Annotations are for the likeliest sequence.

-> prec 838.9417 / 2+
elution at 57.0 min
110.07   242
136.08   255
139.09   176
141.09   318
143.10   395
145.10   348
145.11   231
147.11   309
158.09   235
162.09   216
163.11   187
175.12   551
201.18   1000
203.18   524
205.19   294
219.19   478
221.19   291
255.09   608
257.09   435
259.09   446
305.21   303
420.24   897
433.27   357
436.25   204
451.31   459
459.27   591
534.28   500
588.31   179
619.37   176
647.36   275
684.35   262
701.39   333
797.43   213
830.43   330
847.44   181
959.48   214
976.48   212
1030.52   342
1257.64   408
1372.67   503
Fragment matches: y1 +R (175.12); y5 (459.27); y6 +E (588.31); y7 +L (701.39); y8 +E (830.43); y9 +E (959.48); y10 +A (1030.52); y12 +NL (1257.64); b1 +[iTRAQ8plex]-D (420.24); b2 +N (534.28); b3 +L (647.36); b5 +AE (847.44); b6 +E (976.48); y1-NH3 (158.09); a3 (619.37)
Likeliest peptide: [iTRAQ8plex]-DNLAEELEGVAGR - 0.99
Formula: C63[13C]7H117N20[15N]O26
Calculated mass: 1675.8684 Da
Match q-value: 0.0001
Protein match: Nestin (NES, P48681)
Location: 82-94
Order not fixed by the main ion series: G9-G12

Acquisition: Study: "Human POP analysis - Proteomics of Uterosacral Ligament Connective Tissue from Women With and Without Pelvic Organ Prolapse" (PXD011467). The biological material was derived from Homo sapiens. Proteins were proteolysed with trypsin. Data were collected on Q Exactive.